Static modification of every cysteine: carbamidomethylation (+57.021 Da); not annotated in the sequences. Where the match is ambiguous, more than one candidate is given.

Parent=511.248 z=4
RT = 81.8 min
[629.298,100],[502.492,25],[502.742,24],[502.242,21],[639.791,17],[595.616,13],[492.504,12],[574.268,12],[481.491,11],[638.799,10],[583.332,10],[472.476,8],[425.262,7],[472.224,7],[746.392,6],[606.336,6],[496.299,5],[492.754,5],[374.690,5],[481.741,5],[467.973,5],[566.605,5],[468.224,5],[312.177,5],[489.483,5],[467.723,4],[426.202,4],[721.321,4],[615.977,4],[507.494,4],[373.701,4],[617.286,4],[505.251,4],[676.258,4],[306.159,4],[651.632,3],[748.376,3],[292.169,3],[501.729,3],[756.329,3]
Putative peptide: GVTSNAVHPGNMMYSAIHR - 99%
Modifications: none
Intensity explained: 59%
Protein: WW domain-containing oxidoreductase (Wwox, Q91WL8)
Protein positions: 315-333
Protein's organism: Mus musculus
Neutral mass: 2040.963 Da
Order taken from the database: G1-V2, N5-H8, P9-M13, H18-R19
Identified fragments: 292.169 y5^2 | 312.177 y2 | 373.701 y6^2 | 374.690 b8-H2O^2 | 425.262 y3 | 426.202 y11^3 | 472.224 y17^4 | 472.476 y17^4 isotope | 496.299 y4 | 566.605 y15^3 | 574.268 b12-H2O^2 | 583.332 y5 | 595.616 y16^3 | 629.298 y17^3 | 638.799 y11^2 | 639.791 b13-H2O^2 | 721.321 b14-H2O^2 | 746.392 y6 | 748.376 b8-H2O

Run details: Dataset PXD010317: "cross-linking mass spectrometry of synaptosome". Species: Mus musculus. Cross-linking mass spectrometry with the MS-cleavable cross-linker DSSO was used to map protein-protein interactions and complex architecture in synaptosome and microsome fractions from mouse hippocampus and cerebellum. Each preparation was fractionated by strong cation exchange and the later, higher-charged fractions were analysed by LC-MS. Recorded for this sample: run type: fraction series; strain: C57BL/6; material: hippocampus; extract: synaptosome fraction; treatment: DSSO cross-linking; fraction: SCX fraction 18. The protease here was trypsin. Instrument = LTQ Orbitrap Elite; fragmentation = CID.